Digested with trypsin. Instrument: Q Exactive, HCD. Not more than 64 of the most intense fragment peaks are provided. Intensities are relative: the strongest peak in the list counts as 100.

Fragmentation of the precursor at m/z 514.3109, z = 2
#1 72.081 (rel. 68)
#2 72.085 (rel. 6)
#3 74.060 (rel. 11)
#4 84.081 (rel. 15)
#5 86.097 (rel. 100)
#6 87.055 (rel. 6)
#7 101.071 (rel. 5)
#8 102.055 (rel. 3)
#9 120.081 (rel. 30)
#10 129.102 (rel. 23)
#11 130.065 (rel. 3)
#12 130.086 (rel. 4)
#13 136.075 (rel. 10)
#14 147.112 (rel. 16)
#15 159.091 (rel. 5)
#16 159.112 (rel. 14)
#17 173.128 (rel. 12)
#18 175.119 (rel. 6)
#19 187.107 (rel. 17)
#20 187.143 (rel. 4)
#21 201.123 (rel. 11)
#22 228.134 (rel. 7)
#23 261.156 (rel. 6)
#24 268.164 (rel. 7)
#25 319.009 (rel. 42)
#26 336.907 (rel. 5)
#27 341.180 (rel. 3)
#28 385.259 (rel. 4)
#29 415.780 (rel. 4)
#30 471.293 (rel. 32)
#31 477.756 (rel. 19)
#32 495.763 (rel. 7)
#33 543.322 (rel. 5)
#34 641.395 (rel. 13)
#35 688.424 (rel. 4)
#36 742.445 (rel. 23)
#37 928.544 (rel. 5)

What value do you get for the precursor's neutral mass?
It is 1026.607 Da, since (m/z − 1.00728) × 2 gives that value.

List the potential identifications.
VSVTGLPLNK (99%)

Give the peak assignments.
147.112: y1 | 261.156: y2 | 471.293: y4 | 641.395: y6 | 742.445: y7 | 928.544: y9 | 187.107: b2 | 129.102: y1-H2O | 130.086: y1-NH3 | 268.164: b3-H2O | 159.112: a2 | 173.128: internal-VT-CO | 201.123: internal-VT | 228.134: internal-LN | 72.081: V immonium | 74.060: T immonium | 84.081: K-NH3 immonium | 86.097: L/I immonium | 87.055: N immonium

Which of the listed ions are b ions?
b2.

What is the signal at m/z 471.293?
The annotation at m/z 471.293 is y4, which stands for the last 4 residues (PLNK), charge 1+.

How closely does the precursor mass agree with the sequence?
A theoretical m/z of 514.3109 puts the error at -0.1 ppm.